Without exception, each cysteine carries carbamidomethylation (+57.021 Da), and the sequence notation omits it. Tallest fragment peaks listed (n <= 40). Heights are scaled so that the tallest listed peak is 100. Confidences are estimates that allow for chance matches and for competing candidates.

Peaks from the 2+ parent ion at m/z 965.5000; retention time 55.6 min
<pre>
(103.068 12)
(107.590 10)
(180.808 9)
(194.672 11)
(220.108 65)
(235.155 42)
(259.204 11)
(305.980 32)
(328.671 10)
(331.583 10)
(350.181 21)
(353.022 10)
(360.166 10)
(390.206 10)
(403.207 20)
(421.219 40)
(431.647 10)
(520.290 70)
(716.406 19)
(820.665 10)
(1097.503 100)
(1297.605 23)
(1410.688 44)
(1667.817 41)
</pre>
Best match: [Delta:H(2)C(2)]-VHSAVITVPAYFNDSQR
Conf.: 0.40
Close rivals: another sequence or form, probability 0.60
Observed mass: 1928.985 Da
Peak assignments:
m/z 235.155: a2
m/z 350.181: b3
m/z 390.206: y3
m/z 403.207: b4-H2O
m/z 421.219: b4
m/z 520.290: b5
m/z 716.406: b7-H2O
m/z 1097.503: y9
m/z 1297.605: y11
m/z 1410.688: y12
m/z 1667.817: y15

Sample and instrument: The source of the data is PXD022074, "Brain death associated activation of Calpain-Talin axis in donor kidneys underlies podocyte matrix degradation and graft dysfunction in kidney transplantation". The analysed material came from Homo sapiens. The proteins were cleaved with trypsin. Measurements were performed with Q Exactive HF as the instrument.